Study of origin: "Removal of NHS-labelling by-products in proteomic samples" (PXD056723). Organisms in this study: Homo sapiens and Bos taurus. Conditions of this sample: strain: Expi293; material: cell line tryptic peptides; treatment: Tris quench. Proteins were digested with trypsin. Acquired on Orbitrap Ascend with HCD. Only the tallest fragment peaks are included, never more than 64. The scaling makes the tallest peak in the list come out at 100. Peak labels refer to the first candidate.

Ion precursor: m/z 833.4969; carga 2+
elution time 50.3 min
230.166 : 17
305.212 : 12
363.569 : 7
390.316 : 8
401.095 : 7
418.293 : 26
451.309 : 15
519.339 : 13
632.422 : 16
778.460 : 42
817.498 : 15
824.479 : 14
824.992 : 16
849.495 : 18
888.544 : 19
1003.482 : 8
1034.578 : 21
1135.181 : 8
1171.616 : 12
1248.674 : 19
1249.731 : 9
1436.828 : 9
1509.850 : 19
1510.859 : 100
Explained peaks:
y1 +K[TMTpro] 451.309
y4 +PTE 778.460
y5 +A 849.495
y7 +GQ 1034.578
b1 +[TMTpro]-I 418.293
b2 +T 519.339
b3 +I 632.422
b5 +GQ 817.498
b6 +A 888.544
precursor-H2O 2+ 824.479
precursor-NH3 2+ 824.992
tag ion 305.212
Peptide call: [TMTpro]-ITIGQAPTEK[TMTpro] 0.99
Calculated monoisotopic mass: 1664.9958 Da | Intensity explained: 50% | Bonds covered: 6 of 9 | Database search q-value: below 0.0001